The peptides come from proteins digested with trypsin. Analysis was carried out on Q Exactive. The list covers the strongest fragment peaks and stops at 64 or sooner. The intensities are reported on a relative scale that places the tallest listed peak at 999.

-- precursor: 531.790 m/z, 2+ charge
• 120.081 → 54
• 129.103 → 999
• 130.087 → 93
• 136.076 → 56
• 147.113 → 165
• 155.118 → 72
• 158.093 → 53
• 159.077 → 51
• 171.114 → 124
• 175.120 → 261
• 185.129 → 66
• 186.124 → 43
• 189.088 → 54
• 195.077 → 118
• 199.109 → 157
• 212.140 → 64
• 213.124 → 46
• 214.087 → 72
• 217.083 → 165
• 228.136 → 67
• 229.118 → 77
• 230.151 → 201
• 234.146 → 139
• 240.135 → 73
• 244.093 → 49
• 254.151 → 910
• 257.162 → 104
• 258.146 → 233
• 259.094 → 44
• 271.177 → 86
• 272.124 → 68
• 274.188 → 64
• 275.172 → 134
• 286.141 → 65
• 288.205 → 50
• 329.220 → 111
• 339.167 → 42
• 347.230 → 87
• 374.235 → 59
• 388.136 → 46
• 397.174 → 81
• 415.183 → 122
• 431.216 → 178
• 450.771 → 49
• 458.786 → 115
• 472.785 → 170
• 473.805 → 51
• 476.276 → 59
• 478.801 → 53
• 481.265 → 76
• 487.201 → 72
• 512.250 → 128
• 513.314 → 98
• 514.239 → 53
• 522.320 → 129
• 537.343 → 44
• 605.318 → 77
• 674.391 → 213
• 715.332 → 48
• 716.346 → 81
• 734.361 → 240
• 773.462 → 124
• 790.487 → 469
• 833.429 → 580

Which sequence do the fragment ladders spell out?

The precursor m/z of 531.790 at charge 2+ translates to a neutral mass of 1061.565 Da.

Series: y; read from: C-terminus; start: water plus a proton (19.018):
y1 147.113: +128.095 = K
y2 234.146: +87.033 = S
y3 347.230: +113.084 = L/I
y4 476.276: +129.046 = E
y5 605.318: +129.042 = E
y6 734.361: +129.043 = E
y7 833.429: +99.068 = V
MH+ exceeds the last y ion by 229.14, corresponding to a gap (could be K + T, in either order)

b fragments, read from the N-terminus, starting with one proton (1.007):
b2 230.151: +229.144 = a gap (could be K + T, in either order)
b3 329.220: +99.069 = V
b(n) 716.346: +387.126 = a gap, left open
How far from the last b ion to MH+ minus water? 328.22 = a gap, left open

Reading, N- to C-terminus: [229.144 Da]VEEELSK (unresolved stretches are given as masses). I and L are not distinguished.

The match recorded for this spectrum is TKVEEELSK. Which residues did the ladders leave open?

229.144 Da is TK, whose residues add up to 229.143.
The whole peptide comes to 1061.560 Da, against 1061.565 measured.

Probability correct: 99%
Interpreted peaks:
129.103 y1-H2O+
833.429 y7+
734.361 y6+
230.151 b2+
147.113 y1+
234.146 y2+
329.220 b3+
130.087 y1-NH3+
347.230 y3+
716.346 b6+
605.318 y5+
481.265 y8++
212.140 b2-H2O+
476.276 y4+
213.124 b2-NH3+
388.136 int. EEE